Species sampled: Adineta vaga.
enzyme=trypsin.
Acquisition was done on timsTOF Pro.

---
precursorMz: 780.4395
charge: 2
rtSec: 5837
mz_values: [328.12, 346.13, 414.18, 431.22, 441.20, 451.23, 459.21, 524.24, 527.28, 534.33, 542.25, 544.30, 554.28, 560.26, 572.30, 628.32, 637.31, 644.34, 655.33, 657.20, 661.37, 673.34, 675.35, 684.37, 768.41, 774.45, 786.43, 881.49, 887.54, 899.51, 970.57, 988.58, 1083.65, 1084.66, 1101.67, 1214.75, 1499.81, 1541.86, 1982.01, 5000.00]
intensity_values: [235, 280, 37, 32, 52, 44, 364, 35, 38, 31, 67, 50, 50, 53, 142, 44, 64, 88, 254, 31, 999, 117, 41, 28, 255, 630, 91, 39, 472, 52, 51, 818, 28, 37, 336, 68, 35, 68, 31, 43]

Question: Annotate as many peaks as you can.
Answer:
y3: 451.23
y5: 661.37
y6: 774.45
y7: 887.54
y8: 988.58
y9: 1101.67
y10: 1214.75
b3: 346.13
b4: 459.21
b5: 572.30
b6: 673.34
b7: 786.43
b8: 899.51
y5-NH3: 644.34
y8-H2O: 970.57
y9-H2O: 1083.65
b3-H2O: 328.12
b4-H2O: 441.20
b5-H2O: 554.28
b6-H2O: 655.33
b7-H2O: 768.41
b8-H2O: 881.49
a4: 431.22
y9-H2O isotope: 1084.66

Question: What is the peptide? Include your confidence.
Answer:
1) DTELLTLIPIFER, 99%

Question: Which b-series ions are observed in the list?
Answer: b3, b4, b5, b6, b7 and b8.